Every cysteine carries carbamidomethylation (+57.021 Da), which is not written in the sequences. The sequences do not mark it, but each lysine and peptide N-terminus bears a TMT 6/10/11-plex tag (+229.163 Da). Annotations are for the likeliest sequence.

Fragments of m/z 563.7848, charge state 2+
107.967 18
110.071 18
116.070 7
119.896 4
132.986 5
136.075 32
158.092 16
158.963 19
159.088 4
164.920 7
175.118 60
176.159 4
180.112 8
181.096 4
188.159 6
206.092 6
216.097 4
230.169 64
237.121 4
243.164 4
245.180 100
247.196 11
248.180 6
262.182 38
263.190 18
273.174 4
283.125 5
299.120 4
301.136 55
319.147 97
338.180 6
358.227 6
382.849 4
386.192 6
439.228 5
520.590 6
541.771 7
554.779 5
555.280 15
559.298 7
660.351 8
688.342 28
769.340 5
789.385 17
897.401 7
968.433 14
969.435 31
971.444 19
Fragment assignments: y1 +R = 175.12, y2 +Y = 338.18, y3 +T = 439.23, y6 +SNE = 769.34, b1 +Q = 358.23, b3 +SN = 559.30, b4 +E = 688.34, b5 +T = 789.39, y1-NH3 = 158.09, a4 = 660.35, precursor-H2O^2 = 554.78, imm(Y) = 136.08, cleaved tag = 230.17
Shortlist:
1. QSNETYR [very high]
PTMs: only the fixed ones
Calculated mass: 1125.5617 Da
Mass error: -5.9 ppm
Explained intensity: 31%
Backbone bonds with an ion: 5 of 6
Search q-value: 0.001
Protein match: RNA binding motif protein 6 (Rbm6, S4R1W5)
Taxon: Mus musculus

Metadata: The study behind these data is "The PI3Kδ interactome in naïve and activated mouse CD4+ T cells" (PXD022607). Taxonomy: Mus musculus. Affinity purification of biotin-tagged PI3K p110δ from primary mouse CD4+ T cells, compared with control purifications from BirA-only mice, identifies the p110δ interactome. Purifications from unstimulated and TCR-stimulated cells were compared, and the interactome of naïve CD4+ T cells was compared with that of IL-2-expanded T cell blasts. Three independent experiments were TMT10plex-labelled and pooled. Experimental condition: material: CD4+ T cell blasts; extract: streptavidin affinity purification; mixed: p110δ-AviTag vs control pull-down, unstimulated vs TCR-stimulated. Protease: trypsin. Recorded with HCD fragmentation (instrument: Q Exactive Plus).